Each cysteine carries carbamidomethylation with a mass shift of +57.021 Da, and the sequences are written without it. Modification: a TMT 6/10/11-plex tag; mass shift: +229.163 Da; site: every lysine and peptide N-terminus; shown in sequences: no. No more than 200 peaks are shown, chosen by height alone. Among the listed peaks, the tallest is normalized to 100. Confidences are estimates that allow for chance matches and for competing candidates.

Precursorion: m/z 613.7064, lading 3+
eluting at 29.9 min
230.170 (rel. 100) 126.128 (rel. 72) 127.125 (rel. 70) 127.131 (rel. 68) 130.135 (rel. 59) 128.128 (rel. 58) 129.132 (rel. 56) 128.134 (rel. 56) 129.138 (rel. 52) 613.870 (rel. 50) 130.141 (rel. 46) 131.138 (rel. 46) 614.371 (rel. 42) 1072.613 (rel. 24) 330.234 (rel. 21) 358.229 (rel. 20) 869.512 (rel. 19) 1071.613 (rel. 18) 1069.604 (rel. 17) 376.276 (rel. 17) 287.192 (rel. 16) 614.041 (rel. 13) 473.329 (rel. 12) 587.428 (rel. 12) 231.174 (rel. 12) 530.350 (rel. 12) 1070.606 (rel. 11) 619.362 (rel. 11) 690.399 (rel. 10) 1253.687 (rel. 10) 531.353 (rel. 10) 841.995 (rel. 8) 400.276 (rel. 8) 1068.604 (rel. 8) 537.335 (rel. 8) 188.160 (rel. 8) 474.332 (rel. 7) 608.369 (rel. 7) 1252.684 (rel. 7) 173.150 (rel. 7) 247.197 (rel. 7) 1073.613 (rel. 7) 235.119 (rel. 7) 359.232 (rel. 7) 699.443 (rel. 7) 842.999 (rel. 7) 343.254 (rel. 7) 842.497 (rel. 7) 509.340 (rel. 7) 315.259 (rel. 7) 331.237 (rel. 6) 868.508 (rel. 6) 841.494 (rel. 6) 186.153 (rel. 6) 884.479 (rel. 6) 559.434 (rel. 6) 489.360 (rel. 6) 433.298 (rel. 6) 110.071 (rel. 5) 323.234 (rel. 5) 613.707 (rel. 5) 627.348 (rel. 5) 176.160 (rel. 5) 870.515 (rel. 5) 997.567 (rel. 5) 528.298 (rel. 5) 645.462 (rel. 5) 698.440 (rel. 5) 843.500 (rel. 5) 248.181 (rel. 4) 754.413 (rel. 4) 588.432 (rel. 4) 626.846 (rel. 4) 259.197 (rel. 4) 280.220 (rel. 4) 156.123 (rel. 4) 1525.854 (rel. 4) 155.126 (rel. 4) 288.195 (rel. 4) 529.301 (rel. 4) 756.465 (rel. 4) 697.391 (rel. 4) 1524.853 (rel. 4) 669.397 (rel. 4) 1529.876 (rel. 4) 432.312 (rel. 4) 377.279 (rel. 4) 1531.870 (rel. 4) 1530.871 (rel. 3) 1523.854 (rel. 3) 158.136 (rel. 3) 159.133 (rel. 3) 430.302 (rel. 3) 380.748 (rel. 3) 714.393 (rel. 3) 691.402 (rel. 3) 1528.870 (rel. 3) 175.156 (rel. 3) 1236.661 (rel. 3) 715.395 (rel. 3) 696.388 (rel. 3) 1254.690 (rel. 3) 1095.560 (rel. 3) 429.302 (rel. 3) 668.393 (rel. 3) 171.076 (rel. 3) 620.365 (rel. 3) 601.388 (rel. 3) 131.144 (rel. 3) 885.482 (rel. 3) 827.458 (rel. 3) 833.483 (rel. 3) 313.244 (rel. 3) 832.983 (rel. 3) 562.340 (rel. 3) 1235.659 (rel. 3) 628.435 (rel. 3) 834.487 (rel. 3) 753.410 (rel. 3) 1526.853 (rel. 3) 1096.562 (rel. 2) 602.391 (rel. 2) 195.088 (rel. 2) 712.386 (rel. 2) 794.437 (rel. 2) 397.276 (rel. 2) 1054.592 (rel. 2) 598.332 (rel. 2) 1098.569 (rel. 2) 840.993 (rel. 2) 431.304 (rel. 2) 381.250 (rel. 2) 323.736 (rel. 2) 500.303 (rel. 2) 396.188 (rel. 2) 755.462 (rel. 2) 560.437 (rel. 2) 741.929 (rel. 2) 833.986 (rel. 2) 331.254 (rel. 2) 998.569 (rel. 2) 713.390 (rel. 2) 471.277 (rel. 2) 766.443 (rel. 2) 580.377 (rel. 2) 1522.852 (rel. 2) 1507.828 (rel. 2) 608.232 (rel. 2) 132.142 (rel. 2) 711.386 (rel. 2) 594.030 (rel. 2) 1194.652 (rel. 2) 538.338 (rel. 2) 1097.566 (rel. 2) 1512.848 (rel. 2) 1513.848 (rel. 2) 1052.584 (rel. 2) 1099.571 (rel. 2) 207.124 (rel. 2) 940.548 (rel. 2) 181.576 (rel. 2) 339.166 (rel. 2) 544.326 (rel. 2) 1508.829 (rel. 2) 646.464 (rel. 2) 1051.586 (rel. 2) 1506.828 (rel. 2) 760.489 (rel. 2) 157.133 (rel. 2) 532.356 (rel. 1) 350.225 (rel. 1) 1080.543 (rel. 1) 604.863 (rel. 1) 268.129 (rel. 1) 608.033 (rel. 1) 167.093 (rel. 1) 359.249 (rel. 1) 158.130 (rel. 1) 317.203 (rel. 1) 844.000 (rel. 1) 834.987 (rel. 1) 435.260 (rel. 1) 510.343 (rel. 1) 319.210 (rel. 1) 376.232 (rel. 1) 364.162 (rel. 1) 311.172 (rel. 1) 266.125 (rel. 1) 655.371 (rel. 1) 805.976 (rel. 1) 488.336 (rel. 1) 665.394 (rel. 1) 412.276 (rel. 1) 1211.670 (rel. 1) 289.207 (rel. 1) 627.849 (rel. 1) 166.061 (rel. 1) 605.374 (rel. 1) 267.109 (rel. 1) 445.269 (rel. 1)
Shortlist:
1. KPHEEDRLK - 90%
Modified residues: only the fixed ones
Calculated monoisotopic mass: 1838.0983 Da
Bonds covered: 6 of 8
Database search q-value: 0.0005
Source protein: Intersectin-1 (Itsn1, Q9Z0R4)
Location: 673-681
Species: Mus musculus
Ion assignments: [(230.170, "whole tag"), (126.128, "tag reporter"), (127.125, "tag reporter"), (127.131, "tag reporter"), (130.135, "tag reporter"), (128.128, "tag reporter"), (129.132, "tag reporter"), (128.134, "tag reporter"), (129.138, "tag reporter"), (130.141, "tag reporter"), (131.138, "tag reporter"), (376.276, "y1"), (587.428, "b1"), (231.174, "whole tag M+1"), (1253.687, "y8 M+1"), (1252.684, "y8"), (559.434, "a1"), (489.360, "y2"), (110.071, "immonium H"), (323.234, "y3 2+"), (613.707, "parent 3+"), (627.348, "y8 2+ M+1"), (645.462, "y3"), (588.432, "b1 M+1"), (626.846, "y8 2+"), (377.279, "y1 M+1"), (380.748, "y4 2+"), (1236.661, "y8-NH3 M+1"), (1254.690, "y8 M+2"), (131.144, "tag reporter"), (1235.659, "y8-NH3"), (628.435, "y3-NH3"), (381.250, "y4 2+ M+1"), (323.736, "y3 2+ M+1"), (560.437, "a1 M+1"), (132.142, "tag reporter M+1"), (1194.652, "b6"), (646.464, "y3 M+1"), (760.489, "y4"), (608.033, "parent-NH3 3+"), (359.249, "y1-NH3"), (627.849, "y8 2+ M+2"), (445.269, "y5 2+")]
Probably mixed in: GAPGSPGPK (2+), giving b2 358.229, y2 473.329, y3 530.350, b6 696.388, b7 753.410, y7 868.508

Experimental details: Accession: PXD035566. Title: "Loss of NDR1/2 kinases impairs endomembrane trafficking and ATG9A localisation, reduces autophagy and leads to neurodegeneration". The sample is from Mus musculus. Proteolytic enzyme: trypsin. The instrument in this experiment was Orbitrap Eclipse; ions were fragmented by HCD.